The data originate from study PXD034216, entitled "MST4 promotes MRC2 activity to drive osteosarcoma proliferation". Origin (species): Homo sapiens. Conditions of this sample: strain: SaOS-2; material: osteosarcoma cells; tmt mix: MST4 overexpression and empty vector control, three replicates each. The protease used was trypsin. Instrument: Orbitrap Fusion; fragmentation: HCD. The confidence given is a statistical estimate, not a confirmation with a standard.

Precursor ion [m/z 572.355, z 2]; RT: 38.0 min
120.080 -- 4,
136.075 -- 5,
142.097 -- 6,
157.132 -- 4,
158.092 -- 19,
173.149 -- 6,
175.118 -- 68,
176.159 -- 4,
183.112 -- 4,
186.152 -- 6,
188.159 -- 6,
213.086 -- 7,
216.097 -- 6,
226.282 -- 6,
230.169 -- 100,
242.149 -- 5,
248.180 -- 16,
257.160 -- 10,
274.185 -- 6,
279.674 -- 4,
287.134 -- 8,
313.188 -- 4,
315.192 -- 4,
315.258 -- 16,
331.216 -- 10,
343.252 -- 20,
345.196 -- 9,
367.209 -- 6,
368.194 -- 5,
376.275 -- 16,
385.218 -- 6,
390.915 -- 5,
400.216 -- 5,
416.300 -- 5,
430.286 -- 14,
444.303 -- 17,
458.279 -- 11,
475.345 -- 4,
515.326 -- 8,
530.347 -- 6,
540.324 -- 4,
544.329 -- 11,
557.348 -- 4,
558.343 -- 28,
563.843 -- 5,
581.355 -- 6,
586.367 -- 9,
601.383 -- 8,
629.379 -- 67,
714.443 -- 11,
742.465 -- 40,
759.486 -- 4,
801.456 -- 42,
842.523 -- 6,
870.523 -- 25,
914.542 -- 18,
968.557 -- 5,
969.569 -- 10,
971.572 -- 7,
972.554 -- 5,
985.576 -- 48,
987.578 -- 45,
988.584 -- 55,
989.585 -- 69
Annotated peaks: 175.12 [y1]; 274.19 [y2]; 515.33 [y4]; 586.37 [y5]; 801.46 [y7]; 343.25 [b1]; 430.29 [b2]; 558.34 [b3]; 629.38 [b4]; 742.47 [b5]; 870.52 [b6]; 158.09 [y1-NH3]; 257.16 [y2-NH3]; 385.22 [y3-NH3]; 315.26 [a1]; 530.35 [a3]; 601.38 [a4]; 842.52 [a6]; 563.84 [parent-NH3 2+]; 287.13 [internal SQA]; 313.19 [internal QAL]; 400.22 [internal SQAL]; 230.17 [whole tag]
Proposed peptides: {"[TMT6plex]-LSQALQVR": "99%"}
Modifications: a TMT 6/10/11-plex tag on the N-terminus | Intensity explained: 52% | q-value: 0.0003 | Protein: Rab GTPase-binding effector protein 2 (RABEP2, Q9H5N1) | Residues: 531-538 | Species: Homo sapiens | Precursor neutral mass: 1142.695 Da | Order not fixed by the main ion series: none